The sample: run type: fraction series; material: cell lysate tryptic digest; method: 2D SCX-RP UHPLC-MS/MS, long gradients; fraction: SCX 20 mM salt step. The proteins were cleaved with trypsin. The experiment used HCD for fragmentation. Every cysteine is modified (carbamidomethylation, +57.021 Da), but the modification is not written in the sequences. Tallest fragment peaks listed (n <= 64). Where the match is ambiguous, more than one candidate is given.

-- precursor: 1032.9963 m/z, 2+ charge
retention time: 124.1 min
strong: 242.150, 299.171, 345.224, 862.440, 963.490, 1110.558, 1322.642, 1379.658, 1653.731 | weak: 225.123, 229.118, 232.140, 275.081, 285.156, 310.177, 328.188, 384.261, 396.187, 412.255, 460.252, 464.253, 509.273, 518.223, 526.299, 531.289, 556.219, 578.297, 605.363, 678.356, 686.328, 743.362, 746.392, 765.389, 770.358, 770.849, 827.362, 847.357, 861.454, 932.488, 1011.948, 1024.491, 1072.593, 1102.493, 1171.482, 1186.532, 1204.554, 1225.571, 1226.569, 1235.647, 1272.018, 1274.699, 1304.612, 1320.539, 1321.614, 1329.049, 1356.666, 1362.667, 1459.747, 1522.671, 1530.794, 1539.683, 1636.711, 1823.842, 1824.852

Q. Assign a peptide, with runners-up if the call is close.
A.
1. LQGINCGPDFTPSFAN[+0.9840]LGR	99%

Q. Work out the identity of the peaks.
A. 225.123 -> b2-NH3+; 229.118 -> int. N[+0.9840]L; 232.140 -> y2+; 242.150 -> b2+; 275.081 -> int. NC; 285.156 -> int. GIN; 299.171 -> b3+; 345.224 -> y3+; 384.261 -> a4+; 412.255 -> b4+; 460.252 -> y4+; 509.273 -> b5-NH3+; 518.223 -> int. PSFAN[+0.9840]; 526.299 -> b5+; 531.289 -> y5+; 678.356 -> y6+; 686.328 -> b6+; 765.389 -> y7+; 827.362 -> y15++; 862.440 -> y8+; 963.490 -> y9+; 1102.493 -> b10+; 1110.558 -> y10+; 1322.642 -> y12+; 1379.658 -> y13+; 1522.671 -> y14-NH3+; 1539.683 -> y14+; 1636.711 -> y15-NH3+; 1653.731 -> y15+; 1823.842 -> y17+; 1824.852 -> y17+ isotope

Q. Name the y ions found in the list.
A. y2, y3, y4, y5, y6, y7, y8, y9, y10, y12, y13, y14, y15 and y17.